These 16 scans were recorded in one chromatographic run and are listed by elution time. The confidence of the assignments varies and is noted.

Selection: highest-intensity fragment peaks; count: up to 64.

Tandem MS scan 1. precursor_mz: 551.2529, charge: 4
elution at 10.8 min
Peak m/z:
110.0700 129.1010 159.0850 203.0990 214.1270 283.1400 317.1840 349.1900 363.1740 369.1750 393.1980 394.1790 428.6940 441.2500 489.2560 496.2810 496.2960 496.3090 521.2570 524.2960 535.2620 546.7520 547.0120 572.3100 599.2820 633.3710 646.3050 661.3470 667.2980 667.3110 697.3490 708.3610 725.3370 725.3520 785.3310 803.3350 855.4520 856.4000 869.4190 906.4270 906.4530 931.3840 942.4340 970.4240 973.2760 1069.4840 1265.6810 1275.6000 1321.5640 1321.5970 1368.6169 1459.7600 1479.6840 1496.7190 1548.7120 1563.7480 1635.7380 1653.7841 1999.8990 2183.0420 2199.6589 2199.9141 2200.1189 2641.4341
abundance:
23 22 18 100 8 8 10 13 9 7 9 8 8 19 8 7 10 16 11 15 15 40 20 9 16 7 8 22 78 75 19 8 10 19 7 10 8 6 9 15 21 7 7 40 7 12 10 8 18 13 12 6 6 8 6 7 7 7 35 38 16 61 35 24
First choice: GRLNM(+15.99)HMNVQNGKWDSDPS 0.90 or GRLNMH(+15.99)MNVQNGKWDSDPS 0.05
Cleavages seen: 10 of 18; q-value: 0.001; Protein match: Amyloid-beta precursor protein (APP, P05067); Neutral mass: 2200.982 Da
Peaks accounted for, taking the likeliest candidate: 203.0990 = y2 | 667.2980 = b17(3+) | 546.7520 = parent-H2O(4+) | 970.4240 = b8 | 1999.8990 = b17 | 110.0700 = immonium H | 661.3470 = b6-CH4SO | 547.0120 = parent-NH3(4+) | 441.2500 = b4 | 697.3490 = a6 | 725.3520 = b6 | 599.2820 = b10(2+) | 524.2960 = b5-CH4SO | 535.2620 = b9(2+) | 906.4270 = b8-CH4SO | 1368.6169 = b12 | 1069.4840 = b9 | 363.1740 = b6(2+) | 1496.7190 = b13 | 214.1270 = b2 | 428.6940 = b7(2+) | 942.4340 = a8 | 856.4000 = b7 | 1479.6840 = b13-NH3

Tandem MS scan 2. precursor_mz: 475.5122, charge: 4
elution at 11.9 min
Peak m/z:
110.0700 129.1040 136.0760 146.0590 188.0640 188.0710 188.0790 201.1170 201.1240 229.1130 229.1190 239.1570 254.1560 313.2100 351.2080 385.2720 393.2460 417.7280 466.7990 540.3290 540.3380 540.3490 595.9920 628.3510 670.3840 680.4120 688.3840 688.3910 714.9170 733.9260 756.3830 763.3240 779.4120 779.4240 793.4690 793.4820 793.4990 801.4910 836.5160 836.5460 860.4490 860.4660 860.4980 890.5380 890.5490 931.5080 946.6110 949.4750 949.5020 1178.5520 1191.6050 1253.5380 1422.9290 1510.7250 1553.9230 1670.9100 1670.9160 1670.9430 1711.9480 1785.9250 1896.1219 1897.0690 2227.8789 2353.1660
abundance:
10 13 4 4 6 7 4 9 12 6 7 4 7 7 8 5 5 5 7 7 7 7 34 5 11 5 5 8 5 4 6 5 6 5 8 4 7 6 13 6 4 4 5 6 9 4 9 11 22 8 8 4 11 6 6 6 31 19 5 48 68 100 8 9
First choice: IDLENRQVATKRAQAW 0.90
Cleavages seen: 5 of 15; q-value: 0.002; Protein match: Ras-related protein Rab-7a (RAB7A, P51149); Neutral mass: 1898.020 Da
Peaks accounted for: 1785.9250 = y15 | 595.9920 = y15(3+) | 201.1240 = a2 | 229.1190 = b2 | 1670.9100 = y14 | 779.4120 = y13(2+) | 931.5080 = y8 | 860.4660 = y7

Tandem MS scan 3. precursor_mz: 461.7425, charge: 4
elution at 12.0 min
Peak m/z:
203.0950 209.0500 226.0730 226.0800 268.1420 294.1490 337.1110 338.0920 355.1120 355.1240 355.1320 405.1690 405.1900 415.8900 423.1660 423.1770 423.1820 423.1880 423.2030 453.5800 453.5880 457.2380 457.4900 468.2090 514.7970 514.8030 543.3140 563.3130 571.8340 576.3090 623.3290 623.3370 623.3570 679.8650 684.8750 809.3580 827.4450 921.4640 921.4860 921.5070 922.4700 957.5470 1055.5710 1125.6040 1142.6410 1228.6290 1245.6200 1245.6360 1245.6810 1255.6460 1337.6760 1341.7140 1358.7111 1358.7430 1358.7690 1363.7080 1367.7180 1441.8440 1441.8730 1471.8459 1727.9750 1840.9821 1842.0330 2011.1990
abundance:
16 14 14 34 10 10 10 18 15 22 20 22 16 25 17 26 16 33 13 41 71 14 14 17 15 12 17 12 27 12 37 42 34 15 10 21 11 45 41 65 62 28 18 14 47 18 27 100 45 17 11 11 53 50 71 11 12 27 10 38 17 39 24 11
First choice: ENEIICNALQRQKER 0.90
Cleavages seen: 6 of 14; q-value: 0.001; Protein match: Calcium-binding and coiled-coil domain-containing protein 2 (CALCOCO2, Q13137); Neutral mass: 1842.941 Da
Peaks accounted for: 1245.6360 = y10 | 922.4700 = parent(2+) | 1358.7430 = y11 | 1142.6410 = y9 | 453.5800 = y11(3+) | 1471.8459 = y12 | 623.3290 = y10(2+) | 226.0800 = b2-H2O | 957.5470 = y7 | 571.8340 = y9(2+) | 415.8900 = y10(3+) | 355.1240 = b3-H2O | 1228.6290 = y10-NH3 | 468.2090 = b4-H2O | 679.8650 = y11(2+) | 1125.6040 = y9-NH3 | 457.2380 = parent-H2O(4+) | 457.4900 = parent-NH3(4+) | 563.3130 = y9-NH3(2+) | 514.8030 = y8(2+) | 827.4450 = y6-NH3 | 1341.7140 = y11-NH3

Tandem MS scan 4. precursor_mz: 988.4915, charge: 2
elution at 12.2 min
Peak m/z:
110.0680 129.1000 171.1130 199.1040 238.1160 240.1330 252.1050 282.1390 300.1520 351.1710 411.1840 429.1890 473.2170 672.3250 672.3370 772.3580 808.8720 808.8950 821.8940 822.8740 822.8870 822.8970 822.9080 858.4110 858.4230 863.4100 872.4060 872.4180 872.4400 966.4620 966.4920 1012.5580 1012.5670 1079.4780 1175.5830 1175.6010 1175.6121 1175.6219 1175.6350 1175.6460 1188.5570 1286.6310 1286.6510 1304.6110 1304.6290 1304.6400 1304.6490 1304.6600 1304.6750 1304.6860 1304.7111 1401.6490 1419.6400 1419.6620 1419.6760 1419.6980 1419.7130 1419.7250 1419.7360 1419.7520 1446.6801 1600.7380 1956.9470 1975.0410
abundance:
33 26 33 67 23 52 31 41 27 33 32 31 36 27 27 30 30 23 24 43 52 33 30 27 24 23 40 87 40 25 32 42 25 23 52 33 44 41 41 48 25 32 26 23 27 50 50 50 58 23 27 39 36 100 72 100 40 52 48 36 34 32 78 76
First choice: TPTEKDEYACRVNHVTL 0.99
Cleavages seen: 9 of 16; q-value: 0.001; Protein match: Beta-2-microglobulin (B2M, P61769); Neutral mass: 1974.968 Da
Peaks accounted for: 1419.6620 = y12 | 199.1040 = b2 | 1304.6400 = y11 | 822.8740 = b14(2+) | 1012.5580 = y9 | 282.1390 = b3-H2O | 872.4060 = b15(2+) | 1401.6490 = y12-H2O | 1175.6010 = y10 | 351.1710 = VNH internal | 171.1130 = a2 | 411.1840 = b4-H2O | 1286.6310 = y11-H2O | 429.1890 = b4 | 300.1520 = b3 | 672.3250 = b6 | 863.4100 = b15-H2O(2+)

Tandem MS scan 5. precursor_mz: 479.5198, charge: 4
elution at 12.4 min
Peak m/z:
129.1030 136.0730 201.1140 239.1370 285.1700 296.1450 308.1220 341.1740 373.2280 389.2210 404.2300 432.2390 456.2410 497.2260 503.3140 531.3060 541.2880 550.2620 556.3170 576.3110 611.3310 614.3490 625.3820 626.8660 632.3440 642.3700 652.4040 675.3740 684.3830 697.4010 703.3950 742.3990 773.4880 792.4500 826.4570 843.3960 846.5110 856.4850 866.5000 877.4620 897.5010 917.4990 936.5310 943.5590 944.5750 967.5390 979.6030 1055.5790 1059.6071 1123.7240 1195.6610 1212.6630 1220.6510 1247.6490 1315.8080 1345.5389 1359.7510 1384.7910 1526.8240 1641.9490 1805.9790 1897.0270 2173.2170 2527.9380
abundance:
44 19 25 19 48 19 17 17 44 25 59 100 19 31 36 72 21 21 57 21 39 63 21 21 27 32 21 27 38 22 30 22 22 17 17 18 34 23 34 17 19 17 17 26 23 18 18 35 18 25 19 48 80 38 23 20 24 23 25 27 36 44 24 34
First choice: RQFVTATDVVRGNPKLN 0.99
Cleavages seen: 8 of 16; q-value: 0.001; Protein match: Plastin-2 (LCP1, P13796); Neutral mass: 1914.050 Da
Peaks accounted for: 432.2390 = b3 | 531.3060 = b4 | 614.3490 = b5-H2O | 404.2300 = a3 | 556.3170 = y10(2+) | 1212.6630 = y11 | 285.1700 = b2 | 684.3830 = y13-NH3(2+) | 503.3140 = a4 | 642.3700 = y6 | 703.3950 = b6 | 632.3440 = b5 | 1384.7910 = y13 | 742.3990 = y14(2+) | 897.5010 = y8 | 1195.6610 = y11-NH3 | 979.6030 = y9-NH3 | 826.4570 = b15-H2O(2+)

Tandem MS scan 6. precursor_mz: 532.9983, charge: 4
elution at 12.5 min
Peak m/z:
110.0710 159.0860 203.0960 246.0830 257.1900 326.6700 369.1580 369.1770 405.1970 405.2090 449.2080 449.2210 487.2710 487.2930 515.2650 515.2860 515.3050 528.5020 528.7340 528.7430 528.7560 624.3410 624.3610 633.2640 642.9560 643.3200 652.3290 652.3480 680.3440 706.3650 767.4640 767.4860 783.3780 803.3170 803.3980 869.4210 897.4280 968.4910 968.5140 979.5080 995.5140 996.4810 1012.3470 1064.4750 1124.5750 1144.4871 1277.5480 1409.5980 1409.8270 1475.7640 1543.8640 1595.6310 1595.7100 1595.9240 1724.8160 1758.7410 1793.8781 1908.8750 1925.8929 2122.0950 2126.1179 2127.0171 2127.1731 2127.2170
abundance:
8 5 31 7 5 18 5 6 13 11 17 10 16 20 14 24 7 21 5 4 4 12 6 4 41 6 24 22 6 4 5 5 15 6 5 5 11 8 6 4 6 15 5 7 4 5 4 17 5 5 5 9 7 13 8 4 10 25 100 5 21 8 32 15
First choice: RLNMHMNVQNGKWDSDPS 0.90
Cleavages seen: 8 of 17; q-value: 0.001; Protein match: Amyloid-beta precursor protein (APP, P05067); Neutral mass: 2127.964 Da
Peaks accounted for: 642.9560 = b16(3+) | 203.0960 = y2 | 1908.8750 = b16-H2O | 652.3290 = b5 | 515.2860 = b4 | 528.5020 = parent-H2O(4+) | 326.6700 = b5(2+) | 449.2080 = b7(2+) | 783.3780 = b6 | 996.4810 = b8 | 624.3410 = a5 | 897.4280 = b7 | 1793.8781 = b15-H2O | 968.4910 = a8 | 110.0710 = immonium H | 1724.8160 = b14 | 869.4210 = a7 | 1277.5480 = b11-H2O | 1124.5750 = b9 | 528.7430 = parent-NH3(4+) | 528.7560 = parent-H2O(4+) M+1

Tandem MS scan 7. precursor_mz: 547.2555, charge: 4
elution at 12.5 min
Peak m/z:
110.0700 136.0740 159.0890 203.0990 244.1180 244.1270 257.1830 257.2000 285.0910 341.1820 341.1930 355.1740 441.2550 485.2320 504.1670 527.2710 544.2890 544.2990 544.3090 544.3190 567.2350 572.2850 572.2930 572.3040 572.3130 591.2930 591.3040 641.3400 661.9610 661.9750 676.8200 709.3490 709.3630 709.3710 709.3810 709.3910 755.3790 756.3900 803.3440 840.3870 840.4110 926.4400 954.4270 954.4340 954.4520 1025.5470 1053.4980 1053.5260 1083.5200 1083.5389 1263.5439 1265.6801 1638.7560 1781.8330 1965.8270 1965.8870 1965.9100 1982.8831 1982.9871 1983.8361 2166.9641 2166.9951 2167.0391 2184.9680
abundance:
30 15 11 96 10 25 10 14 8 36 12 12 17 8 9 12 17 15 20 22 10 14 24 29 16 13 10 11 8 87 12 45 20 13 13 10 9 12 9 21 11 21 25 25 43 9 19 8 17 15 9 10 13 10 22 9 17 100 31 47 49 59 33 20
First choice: GRLNMHMNVQNGKWDSDPS 0.99
Cleavages seen: 10 of 18; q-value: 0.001; Protein match: Amyloid-beta precursor protein (APP, P05067); Neutral mass: 2184.993 Da
Peaks accounted for: 203.0990 = y2 | 661.9750 = b17(3+) | 1983.8361 = b17 | 110.0700 = immonium H | 954.4340 = b8 | 572.2930 = b5 | 926.4400 = b16-NH3(2+) | 840.3870 = b7 | 709.3630 = b6 | 1053.4980 = b9 | 441.2550 = b4 | 544.2990 = a5 | 591.2930 = b10(2+) | 527.2710 = b9(2+) | 676.8200 = b12(2+) | 355.1740 = b6(2+) | 159.0890 = immonium W | 567.2350 = y10(2+) | 1781.8330 = b15 | 1965.8870 = b17-H2O | 504.1670 = WDSD internal

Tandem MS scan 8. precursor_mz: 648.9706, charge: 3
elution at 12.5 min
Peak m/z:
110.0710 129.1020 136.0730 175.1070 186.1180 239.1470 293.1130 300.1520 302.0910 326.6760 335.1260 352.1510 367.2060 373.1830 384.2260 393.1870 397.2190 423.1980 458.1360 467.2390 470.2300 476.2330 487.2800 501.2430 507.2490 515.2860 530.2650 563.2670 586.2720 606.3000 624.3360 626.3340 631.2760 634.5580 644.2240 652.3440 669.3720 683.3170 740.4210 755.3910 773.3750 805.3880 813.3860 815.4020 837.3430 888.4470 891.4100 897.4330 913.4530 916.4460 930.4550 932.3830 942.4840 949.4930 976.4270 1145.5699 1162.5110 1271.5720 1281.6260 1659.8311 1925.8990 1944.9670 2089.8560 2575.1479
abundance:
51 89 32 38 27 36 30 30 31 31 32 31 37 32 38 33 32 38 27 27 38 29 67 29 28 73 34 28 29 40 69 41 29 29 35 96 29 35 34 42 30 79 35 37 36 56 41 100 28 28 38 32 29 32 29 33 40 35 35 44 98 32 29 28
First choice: RLNMHMNVQNGKWDSD 0.90
Cleavages seen: 5 of 15; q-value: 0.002; Protein match: Amyloid-beta precursor protein (APP, P05067); Neutral mass: 1943.890 Da
Peaks accounted for: 897.4330 = b7 | 652.3440 = b5 | 805.3880 = b13(2+) | 515.2860 = b4 | 487.2800 = a4 | 110.0710 = immonium H | 1162.5110 = y10 | 367.2060 = b3-NH3 | 932.3830 = y8-NH3 | 326.6760 = b5(2+)

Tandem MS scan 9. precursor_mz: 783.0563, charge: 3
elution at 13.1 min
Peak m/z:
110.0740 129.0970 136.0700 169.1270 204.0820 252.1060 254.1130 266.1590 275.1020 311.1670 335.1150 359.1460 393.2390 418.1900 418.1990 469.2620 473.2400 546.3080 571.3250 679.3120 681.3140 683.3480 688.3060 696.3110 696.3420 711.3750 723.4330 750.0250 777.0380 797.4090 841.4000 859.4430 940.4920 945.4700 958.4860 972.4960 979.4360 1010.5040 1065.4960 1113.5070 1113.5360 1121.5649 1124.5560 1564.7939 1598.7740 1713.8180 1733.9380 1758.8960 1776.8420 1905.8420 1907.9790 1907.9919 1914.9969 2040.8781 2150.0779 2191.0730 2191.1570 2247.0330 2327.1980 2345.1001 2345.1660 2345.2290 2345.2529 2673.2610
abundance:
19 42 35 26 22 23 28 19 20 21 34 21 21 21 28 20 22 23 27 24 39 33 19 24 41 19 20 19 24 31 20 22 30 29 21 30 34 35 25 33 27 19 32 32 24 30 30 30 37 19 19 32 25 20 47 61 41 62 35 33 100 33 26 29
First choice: VPSSSLGTQTYICNVNHKPSNT 0.99
Cleavages seen: 11 of 21; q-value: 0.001; Neutral mass: 2346.147 Da
Peaks accounted for: 1776.8420 = y16 | 1010.5040 = y9 | 1113.5070 = y10 | 683.3480 = y6 | 1124.5560 = y21(2+) | 797.4090 = y7 | 1758.8960 = y16-H2O | 940.4920 = b10-H2O | 945.4700 = y17(2+) | 571.3250 = b6 | 169.1270 = a2 | 777.0380 = parent-H2O(3+) | 546.3080 = y5 | 418.1900 = y4 | 958.4860 = b10 | 750.0250 = y21(3+) | 110.0740 = immonium H | 1121.5649 = b11 | 711.3750 = b8-H2O | 266.1590 = b3-H2O

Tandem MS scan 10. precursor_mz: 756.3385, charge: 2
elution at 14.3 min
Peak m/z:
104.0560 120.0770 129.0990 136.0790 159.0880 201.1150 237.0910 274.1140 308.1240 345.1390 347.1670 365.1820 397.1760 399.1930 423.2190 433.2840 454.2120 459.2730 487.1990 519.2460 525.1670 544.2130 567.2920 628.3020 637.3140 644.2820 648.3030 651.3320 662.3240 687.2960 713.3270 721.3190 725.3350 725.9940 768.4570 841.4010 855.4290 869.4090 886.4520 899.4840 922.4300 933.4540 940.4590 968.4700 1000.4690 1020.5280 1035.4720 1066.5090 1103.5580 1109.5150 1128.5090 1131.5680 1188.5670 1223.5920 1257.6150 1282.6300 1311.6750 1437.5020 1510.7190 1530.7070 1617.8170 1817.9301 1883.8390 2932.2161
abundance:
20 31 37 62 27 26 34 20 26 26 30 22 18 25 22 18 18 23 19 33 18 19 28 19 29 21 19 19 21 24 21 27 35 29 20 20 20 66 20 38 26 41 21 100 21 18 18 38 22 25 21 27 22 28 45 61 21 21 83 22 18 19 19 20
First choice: GPHTNSGAFVYGSMS 0.90
Cleavages seen: 5 of 14; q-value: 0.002; Protein match: Major facilitator superfamily domain-containing protein 12 (MFSD12, Q6NUT3); Neutral mass: 1510.662 Da
Peaks accounted for: 968.4700 = b10 | 869.4090 = b9 | 136.0790 = immonium Y | 1257.6150 = b13-H2O | 237.0910 = y2 | 1131.5680 = b11 | 1188.5670 = b12 | 104.0560 = immonium M | 841.4010 = a9 | 544.2130 = y5

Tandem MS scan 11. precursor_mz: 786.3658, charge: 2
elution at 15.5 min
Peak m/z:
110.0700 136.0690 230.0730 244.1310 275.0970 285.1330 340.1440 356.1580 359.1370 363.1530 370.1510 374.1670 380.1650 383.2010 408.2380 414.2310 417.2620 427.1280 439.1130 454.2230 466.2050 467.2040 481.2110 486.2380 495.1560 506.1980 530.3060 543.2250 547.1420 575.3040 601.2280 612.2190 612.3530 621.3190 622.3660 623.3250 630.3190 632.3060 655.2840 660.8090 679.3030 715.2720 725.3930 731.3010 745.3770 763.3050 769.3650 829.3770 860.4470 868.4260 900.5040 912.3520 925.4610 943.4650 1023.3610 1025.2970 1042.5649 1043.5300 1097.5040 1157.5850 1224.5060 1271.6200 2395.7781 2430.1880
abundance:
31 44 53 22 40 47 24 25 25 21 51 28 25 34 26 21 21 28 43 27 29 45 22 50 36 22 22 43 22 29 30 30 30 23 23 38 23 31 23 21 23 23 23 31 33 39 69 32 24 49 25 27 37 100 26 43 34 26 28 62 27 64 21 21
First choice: GDGANDVSMIQTAHVG 0.90
Cleavages seen: 7 of 15; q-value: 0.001; Protein match: Phospholipid-transporting ATPase IA (ATP8A1, Q9Y2Q0); Neutral mass: 1570.717 Da
Peaks accounted for: 943.4650 = y9 | 1271.6200 = y12 | 1157.5850 = y11 | 230.0730 = b3 | 925.4610 = y9-H2O | 1042.5649 = y10 | 383.2010 = y4 | 110.0700 = immonium H | 612.2190 = b7-NH3 | 725.3930 = y7 | 414.2310 = IQTA internal

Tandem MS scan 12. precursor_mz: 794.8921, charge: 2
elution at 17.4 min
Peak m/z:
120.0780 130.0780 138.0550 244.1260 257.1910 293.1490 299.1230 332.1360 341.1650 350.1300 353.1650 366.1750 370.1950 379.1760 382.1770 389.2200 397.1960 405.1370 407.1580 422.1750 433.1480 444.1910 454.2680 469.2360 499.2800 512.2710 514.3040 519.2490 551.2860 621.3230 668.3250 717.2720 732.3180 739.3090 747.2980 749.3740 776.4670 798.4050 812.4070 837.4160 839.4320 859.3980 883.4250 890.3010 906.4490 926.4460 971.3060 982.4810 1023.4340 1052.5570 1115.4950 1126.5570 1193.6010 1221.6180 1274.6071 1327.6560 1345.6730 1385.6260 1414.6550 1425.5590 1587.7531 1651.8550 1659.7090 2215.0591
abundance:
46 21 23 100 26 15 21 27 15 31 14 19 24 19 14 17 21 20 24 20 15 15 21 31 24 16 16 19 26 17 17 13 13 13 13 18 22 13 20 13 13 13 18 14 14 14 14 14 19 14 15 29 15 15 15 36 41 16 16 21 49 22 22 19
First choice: DSFLGQTSIHTSAPQ 0.90
Cleavages seen: 5 of 14; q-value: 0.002; Protein match: SEC23-interacting protein (SEC23IP, Q9Y6Y8); Neutral mass: 1587.770 Da
Peaks accounted for: 244.1260 = y2 | 120.0780 = immonium F | 1345.6730 = b13 | 1327.6560 = b13-H2O | 350.1300 = b3 | 1126.5570 = y11 | 332.1360 = b3-H2O | 749.3740 = b7 | 1274.6071 = b12 | 1221.6180 = y12-H2O | 732.3180 = b7-NH3

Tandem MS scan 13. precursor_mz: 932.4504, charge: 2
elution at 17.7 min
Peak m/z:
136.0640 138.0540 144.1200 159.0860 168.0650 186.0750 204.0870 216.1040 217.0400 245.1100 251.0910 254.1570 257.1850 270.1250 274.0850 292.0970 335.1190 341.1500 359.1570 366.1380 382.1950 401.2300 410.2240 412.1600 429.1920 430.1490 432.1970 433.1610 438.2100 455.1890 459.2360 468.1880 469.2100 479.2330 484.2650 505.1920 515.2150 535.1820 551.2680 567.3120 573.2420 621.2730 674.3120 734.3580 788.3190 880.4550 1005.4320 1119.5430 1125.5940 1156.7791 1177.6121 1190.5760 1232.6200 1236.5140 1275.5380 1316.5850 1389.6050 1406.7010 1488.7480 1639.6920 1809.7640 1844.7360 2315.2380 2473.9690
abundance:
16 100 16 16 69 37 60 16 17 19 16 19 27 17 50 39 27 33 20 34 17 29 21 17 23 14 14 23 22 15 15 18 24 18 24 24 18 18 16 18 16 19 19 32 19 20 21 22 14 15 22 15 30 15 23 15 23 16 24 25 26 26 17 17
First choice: WTAVDTAAQISEQKSND 0.60 or something unlisted 0.40
Neutral mass: 1862.886 Da
Peaks accounted for: 341.1500 = b3-H2O | 335.1190 = y3 | 1389.6050 = y13-NH3 | 1119.5430 = y10 | 674.3120 = b6 | 270.1250 = b2-H2O | 573.2420 = y5-H2O | 159.0860 = a1 | 551.2680 = y10-H2O(2+) | 1190.5760 = y11

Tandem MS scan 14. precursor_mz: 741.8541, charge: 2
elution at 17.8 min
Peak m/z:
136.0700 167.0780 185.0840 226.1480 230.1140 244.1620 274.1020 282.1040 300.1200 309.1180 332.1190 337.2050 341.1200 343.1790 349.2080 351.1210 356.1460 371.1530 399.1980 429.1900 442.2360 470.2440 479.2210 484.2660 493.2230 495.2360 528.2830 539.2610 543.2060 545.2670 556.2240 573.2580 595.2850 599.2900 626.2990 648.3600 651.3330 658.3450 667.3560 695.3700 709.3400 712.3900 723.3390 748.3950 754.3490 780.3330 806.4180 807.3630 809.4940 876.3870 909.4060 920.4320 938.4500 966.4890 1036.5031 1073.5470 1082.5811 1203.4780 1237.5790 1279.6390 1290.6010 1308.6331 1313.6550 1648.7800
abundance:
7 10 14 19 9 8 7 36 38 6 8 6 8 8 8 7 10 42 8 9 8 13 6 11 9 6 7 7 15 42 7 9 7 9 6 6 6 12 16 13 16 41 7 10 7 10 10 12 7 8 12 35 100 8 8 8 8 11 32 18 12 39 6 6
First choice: (-17.03)-QDPKMNGALPSDAVG 0.90
Cleavages seen: 5 of 14; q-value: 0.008; Protein match: Sodium-coupled neutral amino acid transporter 5 (SLC38A5, Q8WUX1); Neutral mass: 1481.694 Da
Peaks accounted for: 938.4500 = b9 | 545.2670 = y6 | 1308.6331 = b13 | 300.1200 = PSD internal | 920.4320 = b9-H2O | 1237.5790 = b12 | 1290.6010 = b13-H2O | 807.3630 = b8-H2O | 658.3450 = y7 | 343.1790 = y4-H2O | 754.3490 = b7

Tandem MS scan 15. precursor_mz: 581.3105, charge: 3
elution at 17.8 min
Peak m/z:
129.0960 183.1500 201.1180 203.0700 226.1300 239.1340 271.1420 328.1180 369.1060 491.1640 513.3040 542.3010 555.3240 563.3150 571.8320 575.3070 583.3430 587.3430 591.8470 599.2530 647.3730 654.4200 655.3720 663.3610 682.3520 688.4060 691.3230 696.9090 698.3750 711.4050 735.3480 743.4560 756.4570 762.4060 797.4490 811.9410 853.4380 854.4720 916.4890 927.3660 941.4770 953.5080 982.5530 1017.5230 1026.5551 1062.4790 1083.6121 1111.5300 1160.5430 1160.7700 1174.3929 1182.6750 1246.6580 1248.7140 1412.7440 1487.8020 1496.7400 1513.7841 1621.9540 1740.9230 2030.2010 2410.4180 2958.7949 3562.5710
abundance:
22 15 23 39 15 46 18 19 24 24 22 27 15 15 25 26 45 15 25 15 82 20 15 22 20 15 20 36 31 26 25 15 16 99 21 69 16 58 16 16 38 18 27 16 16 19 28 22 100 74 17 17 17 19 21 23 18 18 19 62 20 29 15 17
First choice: DDPLTKGVDLRNAQVT 0.90
Cleavages seen: 7 of 15; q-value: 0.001; Protein match: Signal transducer and activator of transcription 2 (STAT2, P52630); Neutral mass: 1740.910 Da
Peaks accounted for: 762.4060 = b14(2+) | 811.9410 = b15(2+) | 203.0700 = a2 | 941.4770 = b9 | 698.3750 = b13(2+) | 575.3070 = parent-H2O(3+) | 591.8470 = y11-H2O(2+) | 328.1180 = b3 | 1182.6750 = y11-H2O | 916.4890 = y8 | 756.4570 = y14(2+)

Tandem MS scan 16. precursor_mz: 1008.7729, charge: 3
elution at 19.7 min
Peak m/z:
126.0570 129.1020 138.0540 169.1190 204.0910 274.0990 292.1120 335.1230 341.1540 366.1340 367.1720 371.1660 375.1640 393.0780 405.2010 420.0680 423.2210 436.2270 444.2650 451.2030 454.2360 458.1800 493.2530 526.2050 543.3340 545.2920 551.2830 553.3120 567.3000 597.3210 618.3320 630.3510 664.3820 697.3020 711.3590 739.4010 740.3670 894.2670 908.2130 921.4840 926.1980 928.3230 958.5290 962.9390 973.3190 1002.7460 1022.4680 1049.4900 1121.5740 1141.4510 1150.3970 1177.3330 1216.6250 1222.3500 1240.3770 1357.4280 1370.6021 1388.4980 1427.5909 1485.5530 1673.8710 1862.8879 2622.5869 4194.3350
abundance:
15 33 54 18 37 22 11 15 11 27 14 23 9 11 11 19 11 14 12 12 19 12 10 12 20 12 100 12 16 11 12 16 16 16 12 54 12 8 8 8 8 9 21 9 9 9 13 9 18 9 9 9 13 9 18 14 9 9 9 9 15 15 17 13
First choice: no confident match
Neutral mass: 3023.297 Da

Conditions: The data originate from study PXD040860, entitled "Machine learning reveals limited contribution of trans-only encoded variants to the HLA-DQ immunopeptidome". Taxon: Homo sapiens. HLA-DQ affinity purification with SPVL3 antibody from cell pellets, acid elution, offline C18 RP-HPLC fractionation at pH 2 (2-min fractions), with iRT peptides added; nanoLC C18 gradient, TripleTOF 5600, positive mode IDA with CID. Experimental condition: run type: fraction series; strain: IHW09013; material: HLA-homozygous B lymphoblastoid cells; medium: RPMI with 15% fetal bovine serum and sodium pyruvate; extract: HLA-DQ-bound peptides (SPVL3 antibody affinity eluate); fraction: RP-HPLC fraction 19. The experiment did not involve protease digestion of the sample. Which instrument? TripleTOF 5600.